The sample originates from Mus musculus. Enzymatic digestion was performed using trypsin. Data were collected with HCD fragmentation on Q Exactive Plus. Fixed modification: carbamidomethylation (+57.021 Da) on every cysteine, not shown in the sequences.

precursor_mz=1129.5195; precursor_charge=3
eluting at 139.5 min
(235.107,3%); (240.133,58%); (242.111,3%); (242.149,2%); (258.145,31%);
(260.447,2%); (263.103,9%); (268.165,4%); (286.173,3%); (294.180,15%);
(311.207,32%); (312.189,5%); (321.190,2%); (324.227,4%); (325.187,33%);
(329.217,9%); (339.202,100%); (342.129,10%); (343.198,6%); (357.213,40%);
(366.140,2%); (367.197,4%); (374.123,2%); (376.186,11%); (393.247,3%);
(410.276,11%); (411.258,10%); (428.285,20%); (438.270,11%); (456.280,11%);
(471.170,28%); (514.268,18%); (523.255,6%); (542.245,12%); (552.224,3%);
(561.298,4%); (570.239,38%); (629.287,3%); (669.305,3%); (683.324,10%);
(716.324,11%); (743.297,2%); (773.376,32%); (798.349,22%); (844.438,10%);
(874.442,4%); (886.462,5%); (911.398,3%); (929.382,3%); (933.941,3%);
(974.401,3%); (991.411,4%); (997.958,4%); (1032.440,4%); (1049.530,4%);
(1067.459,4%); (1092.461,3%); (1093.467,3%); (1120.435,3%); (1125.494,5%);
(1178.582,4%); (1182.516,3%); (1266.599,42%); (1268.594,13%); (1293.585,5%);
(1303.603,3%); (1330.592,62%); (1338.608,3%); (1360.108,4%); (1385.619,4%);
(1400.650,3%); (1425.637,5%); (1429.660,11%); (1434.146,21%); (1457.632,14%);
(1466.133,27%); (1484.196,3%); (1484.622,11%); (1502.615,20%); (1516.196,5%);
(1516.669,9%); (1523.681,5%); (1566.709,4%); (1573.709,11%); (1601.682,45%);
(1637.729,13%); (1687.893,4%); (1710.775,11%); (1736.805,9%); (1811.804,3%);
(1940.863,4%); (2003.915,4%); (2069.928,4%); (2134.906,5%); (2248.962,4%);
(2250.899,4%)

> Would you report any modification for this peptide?
Yes. Modification list: oxidation on M24.

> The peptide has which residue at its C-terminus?
Lysine, i.e. K.

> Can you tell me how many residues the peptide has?
Its length is 30 residues.

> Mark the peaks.
* 367.197 = y3
* 514.268 = y4
* 629.287 = y5
* 716.324 = y6
* 991.411 = y8
* 1330.592 = y11
* 1429.660 = y12
* 1566.709 = y13
* 1710.775 = y15
* 1067.459 = y18^2
* 2248.962 = y19
* 1360.108 = y23^2
* 1466.133 = y25^2
* 258.145 = b3
* 357.213 = b4
* 456.280 = b5
* 974.401 = y8-NH3
* 552.224 = y9-NH3^2
* 1266.599 = y11-CH4SO
* 911.398 = y16-H2O^2
* 2069.928 = y18-CH4SO
* 1457.632 = y25-NH3^2
* 240.133 = b3-H2O
* 339.202 = b4-H2O
* 438.270 = b5-H2O
* 329.217 = a4
* 428.285 = a5
* 268.165 = int(SVV-H2O)
* 286.173 = int(SVV)
* 342.129 = int(PDE)
* 471.170 = int(PDEE)
* 570.239 = int(PDEEV)
* 683.324 = int(PDEEVI)

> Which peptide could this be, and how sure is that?
GLSVVPDEEVIDMYEGSHVPLEQM(+15.99)SDFYGK, 99%

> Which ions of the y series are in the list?
y3, y4, y5, y6, y8, y11, y12, y13, y15, y18, y19, y23 and y25.

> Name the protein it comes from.
5'-nucleotidase domain-containing protein 3 (Nt5dc3, Q3UHB1), residues 174 to 203; the same sequence is also encoded elsewhere (other genes: 1).

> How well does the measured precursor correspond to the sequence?
With a calculated m/z of 1129.5196, the error comes to -0.1 ppm.

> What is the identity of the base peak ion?
Assignment for m/z 339.202: b4-H2O, i.e. the first 4 residues (GLSV), charge 1+ after loss of water.